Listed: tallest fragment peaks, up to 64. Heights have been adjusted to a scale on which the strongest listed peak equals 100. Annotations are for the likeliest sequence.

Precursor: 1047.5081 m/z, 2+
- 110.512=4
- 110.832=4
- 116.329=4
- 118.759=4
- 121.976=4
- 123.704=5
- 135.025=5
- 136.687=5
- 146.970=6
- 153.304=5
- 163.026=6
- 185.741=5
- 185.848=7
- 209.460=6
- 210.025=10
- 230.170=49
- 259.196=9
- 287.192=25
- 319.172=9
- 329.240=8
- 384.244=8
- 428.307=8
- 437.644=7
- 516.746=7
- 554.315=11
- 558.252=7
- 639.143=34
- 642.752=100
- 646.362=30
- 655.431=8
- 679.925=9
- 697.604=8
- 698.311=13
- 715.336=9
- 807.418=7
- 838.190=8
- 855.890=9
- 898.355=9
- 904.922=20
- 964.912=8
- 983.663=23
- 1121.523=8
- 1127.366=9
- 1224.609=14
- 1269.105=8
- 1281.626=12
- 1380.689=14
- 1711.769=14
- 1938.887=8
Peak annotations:
319.172 → y3
715.336 → y7
855.890 → y18^2
287.192 → b1
384.244 → b2
554.315 → b4
698.311 → y7-NH3
807.418 → b7-CH4SO
259.196 → a1
230.170 → intact tag
Peptide matches:
#1 (tmt)-GPP(ox)GP(ox)M(ox)GPP(ox)GLAGPP(ox)GESGR - outside chance
#2 (tmt)-GPP(ox)GPM(ox)GP(ox)P(ox)GLAGPP(ox)GESGR - outside chance
The doubt is over which residue is modified.
Neutral mass: 2093.002 Da

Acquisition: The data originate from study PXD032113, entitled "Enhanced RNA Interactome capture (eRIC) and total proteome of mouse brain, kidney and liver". Organism of origin: Mus musculus. Recorded for this sample: strain: C57BL/6J; genotype: wild type. Protease: trypsin. Analysis was carried out on Orbitrap Fusion Lumos.